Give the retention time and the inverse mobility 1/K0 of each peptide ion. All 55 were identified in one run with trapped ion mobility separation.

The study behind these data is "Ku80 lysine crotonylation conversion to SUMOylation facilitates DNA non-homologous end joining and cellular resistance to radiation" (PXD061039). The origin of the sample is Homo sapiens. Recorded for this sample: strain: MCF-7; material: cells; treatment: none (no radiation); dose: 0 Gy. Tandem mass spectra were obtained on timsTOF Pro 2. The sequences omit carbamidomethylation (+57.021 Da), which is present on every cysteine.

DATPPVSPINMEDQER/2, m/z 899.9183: 36.8 min, 1/K0 1.087
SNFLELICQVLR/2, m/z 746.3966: 88.0 min, 1/K0 1.007
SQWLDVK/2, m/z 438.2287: 23.6 min, 1/K0 0.796
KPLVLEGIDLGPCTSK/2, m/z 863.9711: 45.4 min, 1/K0 1.118
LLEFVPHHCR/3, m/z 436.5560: 16.5 min, 1/K0 0.763
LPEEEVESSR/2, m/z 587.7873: 9.6 min, 1/K0 0.908
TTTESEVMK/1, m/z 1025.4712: 5.7 min, 1/K0 1.182
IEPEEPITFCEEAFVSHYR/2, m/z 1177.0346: 57.3 min, 1/K0 1.306
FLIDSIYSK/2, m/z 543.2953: 48.8 min, 1/K0 0.906
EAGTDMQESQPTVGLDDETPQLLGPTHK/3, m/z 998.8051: 47.2 min, 1/K0 1.031
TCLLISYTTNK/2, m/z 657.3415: 34.0 min, 1/K0 0.963
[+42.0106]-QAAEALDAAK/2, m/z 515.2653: 11.7 min, 1/K0 0.860
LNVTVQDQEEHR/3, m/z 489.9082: 8.7 min, 1/K0 0.776
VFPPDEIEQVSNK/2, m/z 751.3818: 35.7 min, 1/K0 1.022
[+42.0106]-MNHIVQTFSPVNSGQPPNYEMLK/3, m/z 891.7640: 70.4 min, 1/K0 1.014
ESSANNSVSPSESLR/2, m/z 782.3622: 10.3 min, 1/K0 0.976
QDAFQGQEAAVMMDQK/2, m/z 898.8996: 34.3 min, 1/K0 1.119
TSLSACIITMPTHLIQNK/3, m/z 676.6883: 59.2 min, 1/K0 0.869
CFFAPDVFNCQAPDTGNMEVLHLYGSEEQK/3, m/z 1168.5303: 75.5 min, 1/K0 1.104
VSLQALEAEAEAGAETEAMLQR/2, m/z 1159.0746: 75.7 min, 1/K0 1.281
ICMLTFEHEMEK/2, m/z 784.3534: 39.0 min, 1/K0 1.082
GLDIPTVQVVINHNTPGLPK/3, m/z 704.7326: 61.5 min, 1/K0 0.895
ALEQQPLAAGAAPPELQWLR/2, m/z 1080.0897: 70.2 min, 1/K0 1.239
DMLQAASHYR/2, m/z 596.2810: 18.3 min, 1/K0 0.947
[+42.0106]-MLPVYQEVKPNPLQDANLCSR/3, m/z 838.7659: 70.1 min, 1/K0 0.998
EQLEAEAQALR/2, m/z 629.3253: 23.3 min, 1/K0 0.949
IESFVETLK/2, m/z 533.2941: 35.2 min, 1/K0 0.874
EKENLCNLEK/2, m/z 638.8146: 7.1 min, 1/K0 0.939
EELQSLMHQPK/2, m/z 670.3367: 19.6 min, 1/K0 1.015
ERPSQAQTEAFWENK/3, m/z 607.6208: 20.3 min, 1/K0 0.831
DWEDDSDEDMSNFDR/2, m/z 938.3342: 41.1 min, 1/K0 1.089
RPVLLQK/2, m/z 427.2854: 4.8 min, 1/K0 0.796
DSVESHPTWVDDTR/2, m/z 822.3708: 18.2 min, 1/K0 1.050
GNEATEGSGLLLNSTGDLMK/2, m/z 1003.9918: 54.6 min, 1/K0 1.186
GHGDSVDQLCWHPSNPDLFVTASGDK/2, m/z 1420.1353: 49.2 min, 1/K0 1.356
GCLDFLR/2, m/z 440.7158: 37.4 min, 1/K0 0.813
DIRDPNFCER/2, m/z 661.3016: 14.2 min, 1/K0 0.924
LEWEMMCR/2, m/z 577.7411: 38.8 min, 1/K0 0.900
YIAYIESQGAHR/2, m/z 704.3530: 14.1 min, 1/K0 1.047
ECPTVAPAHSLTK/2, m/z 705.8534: 9.2 min, 1/K0 1.010
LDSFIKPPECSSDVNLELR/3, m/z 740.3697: 52.0 min, 1/K0 0.933
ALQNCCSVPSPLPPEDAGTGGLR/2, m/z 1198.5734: 42.7 min, 1/K0 1.327
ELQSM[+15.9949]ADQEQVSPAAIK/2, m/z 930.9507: 22.8 min, 1/K0 1.099
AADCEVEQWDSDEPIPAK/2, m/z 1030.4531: 38.5 min, 1/K0 1.178
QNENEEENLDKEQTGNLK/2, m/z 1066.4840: 9.6 min, 1/K0 1.148
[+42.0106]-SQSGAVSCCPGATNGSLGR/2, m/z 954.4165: 20.3 min, 1/K0 1.188
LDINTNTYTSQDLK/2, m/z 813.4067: 32.7 min, 1/K0 1.055
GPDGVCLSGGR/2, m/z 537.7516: 10.3 min, 1/K0 0.852
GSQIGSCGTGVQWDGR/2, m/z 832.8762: 23.0 min, 1/K0 1.048
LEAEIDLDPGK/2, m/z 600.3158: 30.0 min, 1/K0 0.924
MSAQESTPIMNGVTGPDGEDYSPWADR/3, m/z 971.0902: 57.9 min, 1/K0 1.007
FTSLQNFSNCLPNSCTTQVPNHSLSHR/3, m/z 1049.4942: 39.4 min, 1/K0 1.077
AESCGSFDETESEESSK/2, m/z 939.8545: 9.1 min, 1/K0 1.091
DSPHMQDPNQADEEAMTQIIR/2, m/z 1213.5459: 44.1 min, 1/K0 1.284
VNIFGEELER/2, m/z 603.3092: 43.5 min, 1/K0 0.939